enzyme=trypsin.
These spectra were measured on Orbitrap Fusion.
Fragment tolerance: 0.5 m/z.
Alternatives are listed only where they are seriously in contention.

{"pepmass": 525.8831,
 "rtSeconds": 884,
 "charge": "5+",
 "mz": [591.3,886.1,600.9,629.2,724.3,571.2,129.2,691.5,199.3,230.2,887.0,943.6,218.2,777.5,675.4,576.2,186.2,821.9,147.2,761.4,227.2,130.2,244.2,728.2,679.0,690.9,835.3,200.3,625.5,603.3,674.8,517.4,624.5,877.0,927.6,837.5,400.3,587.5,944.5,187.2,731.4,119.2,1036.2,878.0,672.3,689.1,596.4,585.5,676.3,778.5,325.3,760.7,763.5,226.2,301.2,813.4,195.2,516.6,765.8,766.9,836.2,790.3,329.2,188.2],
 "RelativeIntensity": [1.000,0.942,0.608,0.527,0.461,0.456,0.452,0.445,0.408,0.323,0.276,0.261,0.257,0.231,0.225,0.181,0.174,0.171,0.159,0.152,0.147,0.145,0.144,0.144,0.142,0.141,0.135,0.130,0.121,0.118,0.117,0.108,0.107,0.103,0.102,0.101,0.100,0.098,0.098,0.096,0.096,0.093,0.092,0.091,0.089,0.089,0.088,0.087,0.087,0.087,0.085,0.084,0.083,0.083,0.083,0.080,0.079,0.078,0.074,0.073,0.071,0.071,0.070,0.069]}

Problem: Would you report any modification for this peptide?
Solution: Modifications to report: none.

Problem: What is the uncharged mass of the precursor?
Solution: 2624.379 Da, which is the difference m/z − 1.00728 multiplied by 5.

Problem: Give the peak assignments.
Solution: y1-H2O at 129.2; y1 at 147.2; a2 at 199.3; y2 at 218.2; b2 at 227.2; y3-H2O at 329.2; y15^3 at 591.3; y10^2 at 600.9; y17^3 at 672.3; b18^3 at 674.8; y11^2 at 679.0; y18^3 at 691.5; y19^3 at 724.3; y6 at 761.4; y14^2 or b8-H2O at 837.5; y15^2 at 886.1; y16^2 at 943.6; y18^2 at 1036.2

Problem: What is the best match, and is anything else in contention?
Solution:
1) ILTQVGKDPTTDRPTQLREEEAK (secure, 99%)